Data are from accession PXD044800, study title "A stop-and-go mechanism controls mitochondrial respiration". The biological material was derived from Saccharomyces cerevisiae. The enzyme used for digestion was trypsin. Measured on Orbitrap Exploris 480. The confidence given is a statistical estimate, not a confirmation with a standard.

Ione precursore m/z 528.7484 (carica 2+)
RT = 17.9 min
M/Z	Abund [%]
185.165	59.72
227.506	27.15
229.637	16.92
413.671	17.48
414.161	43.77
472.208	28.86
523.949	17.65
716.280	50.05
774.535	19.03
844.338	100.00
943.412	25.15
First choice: IVQEC(+57.02)HDR (0.90)
Elemental formula: C42H69N15O15S; Calculated monoisotopic mass: 1055.4818 Da; Precursor error: +0.4 ppm; Measured neutral mass: 1055.482 Da; Stretches of unproven order: E4-R8
Assigned peaks:
185.165	a2
413.671	y6-18^2
414.161	y6-17^2
472.208	y7^2
716.280	y5
844.338	y6
943.412	y7